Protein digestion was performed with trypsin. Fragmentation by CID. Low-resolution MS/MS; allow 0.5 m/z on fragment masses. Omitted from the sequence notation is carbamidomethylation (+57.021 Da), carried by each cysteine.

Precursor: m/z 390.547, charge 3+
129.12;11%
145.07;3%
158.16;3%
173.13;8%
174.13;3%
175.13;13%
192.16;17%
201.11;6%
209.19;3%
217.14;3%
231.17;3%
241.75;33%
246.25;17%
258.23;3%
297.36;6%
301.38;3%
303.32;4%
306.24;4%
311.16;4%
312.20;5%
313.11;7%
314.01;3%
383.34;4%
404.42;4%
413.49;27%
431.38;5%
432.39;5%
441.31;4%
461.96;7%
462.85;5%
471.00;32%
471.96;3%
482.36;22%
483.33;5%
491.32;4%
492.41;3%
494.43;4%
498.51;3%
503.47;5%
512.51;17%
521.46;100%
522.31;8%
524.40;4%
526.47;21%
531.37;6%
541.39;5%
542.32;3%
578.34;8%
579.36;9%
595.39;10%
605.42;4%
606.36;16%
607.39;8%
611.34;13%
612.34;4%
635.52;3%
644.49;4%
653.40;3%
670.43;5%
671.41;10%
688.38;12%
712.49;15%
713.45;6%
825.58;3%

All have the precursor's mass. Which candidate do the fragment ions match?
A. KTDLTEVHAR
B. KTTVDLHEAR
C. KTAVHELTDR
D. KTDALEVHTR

A, KTDLTEVHAR. b and y ions that find a matching peak: 17 for A, 8 for B, 6 for C and 8 for D.

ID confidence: 99%
Identified fragments: 175.13: y1; 246.25: y2; 383.34: y3; 192.16: y3++; 482.36: y4; 241.75: y4++; 611.34: y5; 306.24: y5++; 712.49: y6; 825.58: y7; 413.49: y7++; 471.00: y8++; 521.46: y9++; 173.13: b3++; 688.38: b6; 158.16: y1-NH3; 512.51: y9-H2O++; 441.31: b4-NH3; 541.39: b5-H2O; 670.43: b6-H2O; 671.41: b6-NH3; 483.33: y4 isotope; 612.34: y5 isotope; 713.45: y6 isotope